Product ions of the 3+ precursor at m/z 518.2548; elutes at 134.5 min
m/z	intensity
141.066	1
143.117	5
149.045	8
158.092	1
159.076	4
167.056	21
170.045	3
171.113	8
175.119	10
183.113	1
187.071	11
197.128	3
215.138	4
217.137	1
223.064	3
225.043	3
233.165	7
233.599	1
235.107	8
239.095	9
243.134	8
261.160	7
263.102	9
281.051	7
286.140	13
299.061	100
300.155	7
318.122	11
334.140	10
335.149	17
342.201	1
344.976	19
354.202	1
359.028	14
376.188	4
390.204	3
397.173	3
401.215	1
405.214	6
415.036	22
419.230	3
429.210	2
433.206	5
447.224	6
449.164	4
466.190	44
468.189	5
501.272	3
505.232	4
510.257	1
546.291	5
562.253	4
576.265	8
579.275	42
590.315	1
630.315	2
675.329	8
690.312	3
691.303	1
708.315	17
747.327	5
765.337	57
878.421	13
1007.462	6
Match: VADFLELGELMC(cam)R
ID confidence: about even, 50%
Other contenders: VADFIELGELMC(cam)R - about even, 50%
Measured neutral mass: 1551.743 Da
Peak annotations (first sequence):
141.066	1	unassigned
143.117	5	a2
149.045	8	unassigned
158.092	1	y1-NH3
159.076	4	int. AD-CO
167.056	21	unassigned
170.045	3	unassigned
171.113	8	b2
175.119	10	y1
183.113	1	unassigned
187.071	11	int. AD
197.128	3	unassigned
215.138	4	int. LE-CO
217.137	1	unassigned
223.064	3	unassigned
225.043	3	unassigned
233.165	7	int. FL-CO
233.599	1	y3 2+
235.107	8	int. DF-CO
239.095	9	unassigned
243.134	8	int. LE
261.160	7	int. FL
263.102	9	int. DF
281.051	7	unassigned
286.140	13	b3
299.061	100	unassigned
300.155	7	int. ELG
318.122	11	y2-NH3
334.140	10	int. ADF
335.149	17	y2
342.201	1	unassigned
344.976	19	unassigned
354.202	1	unassigned
359.028	14	unassigned
376.188	4	int. DFL
390.204	3	int. FLE
397.173	3	unassigned
401.215	1	unassigned
405.214	6	a4
415.036	22	unassigned
419.230	3	unassigned
429.210	2	unassigned
433.206	5	b4
447.224	6	int. ADFL
449.164	4	y3-NH3
466.190	44	y3
468.189	5	unassigned
501.272	3	unassigned
505.232	4	int. DFLE
510.257	1	unassigned
546.291	5	b5
562.253	4	y4-NH3
576.265	8	unassigned
579.275	42	y4
590.315	1	unassigned
630.315	2	unassigned
675.329	8	b6
690.312	3	y5-H2O
691.303	1	unassigned
708.315	17	y5
747.327	5	y6-H2O
765.337	57	y6
878.421	13	y7
1007.462	6	y8

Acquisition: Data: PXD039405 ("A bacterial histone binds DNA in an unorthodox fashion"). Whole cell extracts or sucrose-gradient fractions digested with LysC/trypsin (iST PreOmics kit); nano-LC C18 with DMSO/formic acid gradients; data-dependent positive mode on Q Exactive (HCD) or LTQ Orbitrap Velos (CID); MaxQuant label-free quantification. Recorded for this sample: organism: Bdellovibrio bacteriovorus; material: cells; extract: whole cell extract; method: Q Exactive, HCD, 120 min gradient. Cleavage enzyme: trypsin. Fragmentation was done with HCD.